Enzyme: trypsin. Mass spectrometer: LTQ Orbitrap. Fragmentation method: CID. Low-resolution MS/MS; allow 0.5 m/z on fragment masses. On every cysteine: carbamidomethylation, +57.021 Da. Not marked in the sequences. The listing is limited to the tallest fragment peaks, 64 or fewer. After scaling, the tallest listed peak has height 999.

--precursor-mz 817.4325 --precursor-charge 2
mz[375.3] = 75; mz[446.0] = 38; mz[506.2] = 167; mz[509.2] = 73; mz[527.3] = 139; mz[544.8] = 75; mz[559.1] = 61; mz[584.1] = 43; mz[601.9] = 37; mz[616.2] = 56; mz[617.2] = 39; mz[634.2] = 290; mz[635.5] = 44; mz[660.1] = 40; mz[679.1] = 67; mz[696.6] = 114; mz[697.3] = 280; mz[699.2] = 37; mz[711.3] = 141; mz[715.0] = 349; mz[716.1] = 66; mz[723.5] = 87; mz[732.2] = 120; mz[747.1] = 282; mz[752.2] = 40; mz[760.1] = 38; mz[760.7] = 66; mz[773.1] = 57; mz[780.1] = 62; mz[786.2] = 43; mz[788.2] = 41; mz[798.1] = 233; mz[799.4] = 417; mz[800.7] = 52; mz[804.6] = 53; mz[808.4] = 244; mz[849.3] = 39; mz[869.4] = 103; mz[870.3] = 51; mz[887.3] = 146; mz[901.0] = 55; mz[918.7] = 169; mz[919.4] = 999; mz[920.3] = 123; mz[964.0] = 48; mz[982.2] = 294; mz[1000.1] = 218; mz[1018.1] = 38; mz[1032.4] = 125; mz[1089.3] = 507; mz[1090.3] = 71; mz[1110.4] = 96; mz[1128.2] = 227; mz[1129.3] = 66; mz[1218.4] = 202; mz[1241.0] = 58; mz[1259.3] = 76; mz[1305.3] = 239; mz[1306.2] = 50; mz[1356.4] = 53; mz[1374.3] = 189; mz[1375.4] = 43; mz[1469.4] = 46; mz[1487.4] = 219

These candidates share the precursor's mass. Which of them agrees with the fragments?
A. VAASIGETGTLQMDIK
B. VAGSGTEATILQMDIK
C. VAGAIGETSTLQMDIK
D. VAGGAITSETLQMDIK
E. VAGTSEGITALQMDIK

E - VAGTSEGITALQMDIK. The number of matched b and y ions is 14 for A, 14 for B, 13 for C, 12 for D and 19 for E.

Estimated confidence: 99%
Interpreted peaks:
* 506.2 = y4
* 584.1 = b7-H2O
* 601.9 = b7
* 634.2 = y5
* 715.0 = b8
* 716.1 = b8+i
* 732.2 = y14²⁺
* 747.1 = y6
* 788.2 = a9
* 798.1 = b9-H2O
* 808.4 = precursor-H2O²⁺
* 887.3 = b10
* 919.4 = y8
* 920.3 = y8+i
* 982.2 = b11-H2O
* 1000.1 = b11
* 1032.4 = y9
* 1089.3 = y10
* 1090.3 = y10+i
* 1110.4 = b12-H2O
* 1128.2 = b12
* 1129.3 = b12+i
* 1218.4 = y11
* 1259.3 = b13
* 1305.3 = y12
* 1306.2 = y12+i
* 1356.4 = b14-H2O
* 1374.3 = b14
* 1375.4 = b14+i
* 1469.4 = b15-H2O
* 1487.4 = b15